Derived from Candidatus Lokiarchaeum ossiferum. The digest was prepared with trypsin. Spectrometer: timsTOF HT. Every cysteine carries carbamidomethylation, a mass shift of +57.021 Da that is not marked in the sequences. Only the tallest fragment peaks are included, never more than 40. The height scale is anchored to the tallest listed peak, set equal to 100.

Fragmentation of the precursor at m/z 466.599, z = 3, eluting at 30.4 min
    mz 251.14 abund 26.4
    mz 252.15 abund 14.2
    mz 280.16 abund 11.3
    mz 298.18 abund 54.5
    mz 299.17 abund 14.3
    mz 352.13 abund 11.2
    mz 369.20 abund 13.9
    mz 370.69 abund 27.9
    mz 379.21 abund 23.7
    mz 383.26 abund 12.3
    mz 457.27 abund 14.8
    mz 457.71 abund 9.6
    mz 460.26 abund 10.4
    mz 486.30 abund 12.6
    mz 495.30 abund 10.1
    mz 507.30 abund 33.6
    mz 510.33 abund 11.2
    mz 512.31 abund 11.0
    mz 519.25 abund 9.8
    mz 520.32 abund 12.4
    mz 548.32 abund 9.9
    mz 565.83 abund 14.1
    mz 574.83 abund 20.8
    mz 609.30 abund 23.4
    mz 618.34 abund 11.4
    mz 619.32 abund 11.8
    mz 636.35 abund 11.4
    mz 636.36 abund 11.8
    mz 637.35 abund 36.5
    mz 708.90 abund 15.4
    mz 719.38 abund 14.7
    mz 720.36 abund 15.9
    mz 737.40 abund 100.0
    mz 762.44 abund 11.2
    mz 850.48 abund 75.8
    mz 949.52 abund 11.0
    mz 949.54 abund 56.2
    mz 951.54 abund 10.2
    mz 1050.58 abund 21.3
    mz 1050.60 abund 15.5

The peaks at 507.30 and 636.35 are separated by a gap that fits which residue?
The spacing of 129.05 matches glutamate (E), whose residue mass is 129.04.

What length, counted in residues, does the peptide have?
Peptide length = 12 residues.

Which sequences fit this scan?
IHPTVITEGFRK [very strong]

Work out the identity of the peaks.
PTV-H2O internal at 280.16; PTV internal at 298.18; y6++ at 369.20; y4 at 507.30; PTVIT internal at 512.31; a5 at 520.32; b5 at 548.32; y5-H2O at 618.34; y5-NH3 at 619.32; y5 at 636.35; y6-H2O at 719.38; y6-NH3 at 720.36; y6 at 737.40; b7 at 762.44; y7 at 850.48; y8 at 949.54; y9 at 1050.60

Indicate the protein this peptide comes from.
Thermosome subunit alpha (NEF87_003649, A0ABY6HV21), residues 119 to 130.

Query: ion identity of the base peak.
Assignment for m/z 737.40: y6, i.e. the last 6 residues (TEGFRK), charge 1+.